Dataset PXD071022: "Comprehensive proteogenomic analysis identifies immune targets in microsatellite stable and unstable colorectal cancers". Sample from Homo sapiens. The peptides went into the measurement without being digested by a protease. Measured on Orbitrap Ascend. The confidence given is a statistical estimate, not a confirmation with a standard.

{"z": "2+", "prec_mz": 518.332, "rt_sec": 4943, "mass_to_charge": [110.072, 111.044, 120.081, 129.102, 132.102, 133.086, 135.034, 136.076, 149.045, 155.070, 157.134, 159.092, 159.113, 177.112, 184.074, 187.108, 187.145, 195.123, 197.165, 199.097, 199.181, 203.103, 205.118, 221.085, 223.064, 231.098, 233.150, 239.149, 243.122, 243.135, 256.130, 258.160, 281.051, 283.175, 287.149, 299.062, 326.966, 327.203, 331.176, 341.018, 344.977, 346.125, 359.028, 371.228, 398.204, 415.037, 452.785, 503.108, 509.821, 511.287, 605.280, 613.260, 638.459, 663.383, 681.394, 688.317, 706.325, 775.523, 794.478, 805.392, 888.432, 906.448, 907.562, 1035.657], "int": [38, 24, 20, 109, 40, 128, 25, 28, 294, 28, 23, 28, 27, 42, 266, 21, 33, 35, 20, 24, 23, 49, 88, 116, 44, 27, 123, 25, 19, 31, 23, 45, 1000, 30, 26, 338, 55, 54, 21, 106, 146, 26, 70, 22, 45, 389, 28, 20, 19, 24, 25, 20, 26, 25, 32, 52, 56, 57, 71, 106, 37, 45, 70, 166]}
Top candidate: KLLAVIHEL - 90%
Modified residues: none
Molecular formula: C49H86N12O12
Theoretical neutral mass: 1034.6488 Da
Explained intensity: 13%
Cleavages seen: 7 of 8
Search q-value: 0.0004
Order not fixed by the main ion series: A4-V5
Annotated peaks: 1035.657 = precursor | 794.478 = y7 | 907.562 = y8 | 775.523 = b7 | 398.204 = y3 | 132.102 = y1 | 110.072 = imm H | 681.394 = y6 | 243.135 = y2-H2O | 452.785 = b8²⁺ | 638.459 = b6 | 663.383 = y6-H2O | 511.287 = y4 | 509.821 = precursor-NH3²⁺
Looks chimeric with: KMMDVTVTI, 2+, precursor 519.27. Ions: 233.150 = y2 | 605.280 = b5 | 706.325 = b6 | 805.392 = b7 | 906.448 = b8